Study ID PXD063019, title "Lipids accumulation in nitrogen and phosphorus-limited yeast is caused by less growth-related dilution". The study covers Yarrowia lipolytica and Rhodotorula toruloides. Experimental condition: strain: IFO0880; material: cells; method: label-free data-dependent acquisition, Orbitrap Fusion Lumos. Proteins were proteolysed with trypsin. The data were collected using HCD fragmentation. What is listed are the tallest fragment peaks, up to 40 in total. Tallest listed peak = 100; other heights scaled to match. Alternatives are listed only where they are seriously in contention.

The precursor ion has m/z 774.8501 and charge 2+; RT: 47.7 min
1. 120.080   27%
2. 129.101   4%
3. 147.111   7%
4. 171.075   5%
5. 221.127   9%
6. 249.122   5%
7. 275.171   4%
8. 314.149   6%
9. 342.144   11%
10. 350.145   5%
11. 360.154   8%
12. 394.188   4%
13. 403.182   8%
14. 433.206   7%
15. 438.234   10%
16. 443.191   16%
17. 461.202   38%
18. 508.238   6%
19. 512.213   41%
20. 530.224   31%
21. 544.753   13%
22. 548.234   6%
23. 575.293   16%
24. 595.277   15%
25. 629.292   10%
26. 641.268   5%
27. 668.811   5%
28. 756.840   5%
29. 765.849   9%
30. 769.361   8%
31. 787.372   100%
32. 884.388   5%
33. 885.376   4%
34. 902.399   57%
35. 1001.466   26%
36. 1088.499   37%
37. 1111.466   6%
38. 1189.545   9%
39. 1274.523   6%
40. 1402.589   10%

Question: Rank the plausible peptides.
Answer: [Gln->pyro-Glu]-QTFTSVDPDHYQK
Confidence in the match: 99%

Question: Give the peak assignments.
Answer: y1+ 147.111, y2+ 275.171, y3+ 438.234, y4+ 575.293, y6+ 787.372, y6++ 394.188, y7+ 902.399, y8+ 1001.466, y9+ 1088.499, y9++ 544.753, y10+ 1189.545, y10++ 595.277, y11++ 668.811, b3+ 360.154, b4+ 461.202, b5+ 548.234, b10+ 1111.466, b11+ 1274.523, b12+ 1402.589, y1-H2O+ 129.101, y6-H2O+ 769.361, y7-H2O+ 884.388, y7-NH3+ 885.376, b3-H2O+ 342.144, b4-H2O+ 443.191, b5-H2O+ 530.224, b6-H2O+ 629.292, a4+ 433.206, p-H2O++ 765.849, internal-TF-CO 221.127, internal-TF 249.122, internal-PDH 350.145, internal-TSVD 403.182, internal-PDHYQ 641.268, imm. F 120.080